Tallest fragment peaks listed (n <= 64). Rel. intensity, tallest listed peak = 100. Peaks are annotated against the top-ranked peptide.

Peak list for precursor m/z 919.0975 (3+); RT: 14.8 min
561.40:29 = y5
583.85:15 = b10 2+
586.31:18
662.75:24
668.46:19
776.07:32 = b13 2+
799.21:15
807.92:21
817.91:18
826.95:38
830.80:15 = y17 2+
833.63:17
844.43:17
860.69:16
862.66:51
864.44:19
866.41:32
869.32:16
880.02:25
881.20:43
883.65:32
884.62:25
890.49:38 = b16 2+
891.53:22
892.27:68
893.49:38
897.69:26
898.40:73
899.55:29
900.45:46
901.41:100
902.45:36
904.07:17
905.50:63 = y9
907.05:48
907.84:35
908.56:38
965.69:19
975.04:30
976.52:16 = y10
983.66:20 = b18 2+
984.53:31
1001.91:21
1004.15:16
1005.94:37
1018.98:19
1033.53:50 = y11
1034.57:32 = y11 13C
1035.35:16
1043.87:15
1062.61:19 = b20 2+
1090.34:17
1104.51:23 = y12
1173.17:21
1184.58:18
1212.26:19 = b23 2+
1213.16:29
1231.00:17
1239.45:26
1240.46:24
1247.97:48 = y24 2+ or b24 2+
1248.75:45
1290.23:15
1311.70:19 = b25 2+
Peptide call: LM[Oxidation]EIAQQQHAQQQTAGADASANNAKD
Certainty: 0.95
Other candidates: none found
Chemical formula: C110H179N37O44S; Share of listed intensity explained: 23%; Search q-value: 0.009; Specificity: one end was not made by the enzyme; Residues the ladder does not order: L1-H9, A19-S20, A24-K25

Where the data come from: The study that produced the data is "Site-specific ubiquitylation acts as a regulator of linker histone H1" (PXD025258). The study makes linker histone H1.2 carrying ubiquitin at defined lysines (K17, K64, K206) by click chemistry. It maps the ubiquitin-dependent interactome in HEK 293T lysate by affinity purification-MS and checks the products by intact-mass and peptide MS. The one deposited run is an intact-mass measurement on a micrOTOF II. Sample details: method: intact protein mass, micrOTOF II ESI-TOF. Proteins were subjected to digestion with trypsin. Acquired with CID fragmentation. Fragment m/z values are accurate only to about 0.5.